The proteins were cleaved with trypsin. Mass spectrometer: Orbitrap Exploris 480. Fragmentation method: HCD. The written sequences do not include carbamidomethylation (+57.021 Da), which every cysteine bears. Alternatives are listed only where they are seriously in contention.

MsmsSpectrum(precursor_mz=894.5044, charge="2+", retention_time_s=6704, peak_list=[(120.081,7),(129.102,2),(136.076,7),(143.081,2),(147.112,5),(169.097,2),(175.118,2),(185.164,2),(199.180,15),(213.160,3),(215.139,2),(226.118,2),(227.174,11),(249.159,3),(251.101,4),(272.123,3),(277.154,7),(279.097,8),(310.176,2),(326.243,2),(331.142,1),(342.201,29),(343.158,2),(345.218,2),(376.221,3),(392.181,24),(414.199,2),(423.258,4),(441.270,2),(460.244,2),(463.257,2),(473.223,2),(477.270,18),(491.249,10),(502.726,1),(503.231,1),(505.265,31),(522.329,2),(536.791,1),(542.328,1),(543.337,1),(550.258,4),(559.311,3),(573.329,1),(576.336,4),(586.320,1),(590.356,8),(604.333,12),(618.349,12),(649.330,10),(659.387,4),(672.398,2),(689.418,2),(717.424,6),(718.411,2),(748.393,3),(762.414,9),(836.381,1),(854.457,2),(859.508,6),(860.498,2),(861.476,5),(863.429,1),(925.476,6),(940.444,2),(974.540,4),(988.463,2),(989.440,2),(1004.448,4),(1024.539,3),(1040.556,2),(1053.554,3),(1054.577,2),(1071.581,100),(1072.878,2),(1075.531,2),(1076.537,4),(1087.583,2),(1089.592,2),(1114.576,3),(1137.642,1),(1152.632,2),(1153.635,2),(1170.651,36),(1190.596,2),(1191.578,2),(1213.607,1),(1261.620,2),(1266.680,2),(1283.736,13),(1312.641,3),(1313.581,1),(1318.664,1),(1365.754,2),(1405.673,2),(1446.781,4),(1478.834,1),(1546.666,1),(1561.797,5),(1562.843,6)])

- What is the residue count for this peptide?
  15 residues.

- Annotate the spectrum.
  y1 147.112 | y2 310.176 | y3 423.258 | y4 522.329 | y5 659.387 | y7 859.508 | y8 974.540 | y9 1071.581 | y10 1170.651 | y11 1283.736 | y12 1446.781 | y13 1561.797 | b2 227.174 | b3 342.201 | b4 505.265 | b5 618.349 | b6 717.424 | b11 1266.680 | b12 1365.754 | b13 1478.834 | y1-H2O 129.102 | y9-H2O 1053.554 | y10-H2O 1152.632 | y10-NH3 1153.635 | a2 199.180 | a4 477.270 | a5 590.356 | a6 689.418 | internal IV-CO 185.164 | internal IV 213.160 | internal YI-CO 249.159 | internal DY-CO 251.101 | internal YI 277.154 | internal DY 279.097 | internal YIV 376.221 | internal LDY 392.181 | internal DYIV 491.249 | internal PDTVH 550.258 | internal PDTVHV 649.330 | imm Y 136.076

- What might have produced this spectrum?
  1. LLDYIVPDTVHVLYK: high

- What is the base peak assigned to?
  For m/z 1071.581, the assignment is y9: the last 9 residues (PDTVHVLYK), charge 1+.

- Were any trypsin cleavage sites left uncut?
  Zero missed sites.

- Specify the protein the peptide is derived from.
  ATP-binding component of ABC transporter (sufC, Q1MG55, Rhizobium johnstonii), residues 209 to 223; number of other genes with the same peptide: 5.